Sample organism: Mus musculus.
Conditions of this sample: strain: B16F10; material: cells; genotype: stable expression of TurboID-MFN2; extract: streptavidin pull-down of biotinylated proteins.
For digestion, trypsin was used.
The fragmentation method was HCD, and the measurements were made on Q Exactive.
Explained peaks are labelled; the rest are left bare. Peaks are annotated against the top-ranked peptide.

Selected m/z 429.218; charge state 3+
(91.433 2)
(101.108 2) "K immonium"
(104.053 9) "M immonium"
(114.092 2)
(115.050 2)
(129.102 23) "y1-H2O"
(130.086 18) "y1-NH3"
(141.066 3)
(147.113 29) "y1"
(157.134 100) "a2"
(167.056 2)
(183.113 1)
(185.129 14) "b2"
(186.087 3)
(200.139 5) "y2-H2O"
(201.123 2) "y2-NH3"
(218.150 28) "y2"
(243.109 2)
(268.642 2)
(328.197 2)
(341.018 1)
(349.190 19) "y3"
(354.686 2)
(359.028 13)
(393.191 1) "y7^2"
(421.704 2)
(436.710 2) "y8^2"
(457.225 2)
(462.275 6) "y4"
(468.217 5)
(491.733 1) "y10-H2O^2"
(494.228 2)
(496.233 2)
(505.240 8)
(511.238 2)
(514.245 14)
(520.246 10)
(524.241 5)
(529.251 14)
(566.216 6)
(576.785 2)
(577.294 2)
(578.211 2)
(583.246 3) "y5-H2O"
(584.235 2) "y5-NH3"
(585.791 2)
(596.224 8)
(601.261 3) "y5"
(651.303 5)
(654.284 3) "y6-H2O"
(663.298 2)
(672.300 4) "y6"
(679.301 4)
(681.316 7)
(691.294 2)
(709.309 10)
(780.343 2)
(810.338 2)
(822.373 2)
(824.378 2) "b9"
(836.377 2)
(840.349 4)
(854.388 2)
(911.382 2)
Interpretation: AITGASLADIMAK with an aluminium ion in place of three protons (+23.958 Da); the site is not settled, 90%
Taxon: Mus musculus
Observed mass: 1284.632 Da